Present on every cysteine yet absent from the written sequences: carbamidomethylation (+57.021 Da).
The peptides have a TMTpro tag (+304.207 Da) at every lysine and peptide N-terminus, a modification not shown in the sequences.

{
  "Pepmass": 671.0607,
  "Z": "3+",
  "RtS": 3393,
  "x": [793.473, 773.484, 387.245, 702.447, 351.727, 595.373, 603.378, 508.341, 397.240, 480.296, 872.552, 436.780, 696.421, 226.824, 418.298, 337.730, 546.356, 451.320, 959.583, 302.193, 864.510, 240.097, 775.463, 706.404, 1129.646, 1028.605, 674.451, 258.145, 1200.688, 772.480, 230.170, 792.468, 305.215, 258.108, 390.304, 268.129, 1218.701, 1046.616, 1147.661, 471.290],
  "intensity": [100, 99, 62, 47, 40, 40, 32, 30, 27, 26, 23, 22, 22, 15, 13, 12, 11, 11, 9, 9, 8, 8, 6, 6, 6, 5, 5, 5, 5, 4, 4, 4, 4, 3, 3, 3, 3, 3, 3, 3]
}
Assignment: IQGVAVSSTAPTSGK (99%)
Mods: only the fixed ones
Mass error: -0.2 ppm
Intensity explained: 70%
Bond coverage: 14 of 14
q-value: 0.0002
Protein: Cell wall surface anchor family protein (Bd1712, Q6MMC4)
Taxon: Bdellovibrio bacteriovorus
Identified fragments: 793.473: y5, 773.484: b5, 702.447: b4, 595.373: y3, 603.378: b3, 508.341: y2, 397.240: y5 2+, 872.552: b6, 696.421: y4, 418.298: b1, 546.356: b2, 451.320: y1, 959.583: b7, 864.510: y6, 775.463: y5-H2O, 1129.646: b9-H2O, 1028.605: b8-H2O, 674.451: a4, 258.145: int AVS, 1200.688: b10-H2O, 305.215: intact tag, 390.304: a1, 1218.701: b10, 1046.616: b8, 1147.661: b9

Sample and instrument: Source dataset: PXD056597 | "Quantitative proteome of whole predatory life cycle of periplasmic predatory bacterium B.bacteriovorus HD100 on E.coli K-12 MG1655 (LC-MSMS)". The sample analysed here came from Bdellovibrio bacteriovorus HD100. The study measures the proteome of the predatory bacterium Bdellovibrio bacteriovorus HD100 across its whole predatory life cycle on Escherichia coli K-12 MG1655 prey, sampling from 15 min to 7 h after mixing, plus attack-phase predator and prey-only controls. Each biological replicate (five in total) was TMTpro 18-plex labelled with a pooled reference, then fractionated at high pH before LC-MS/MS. Enzymatic digestion was performed using trypsin. The mass spectrometer was Orbitrap Fusion Lumos.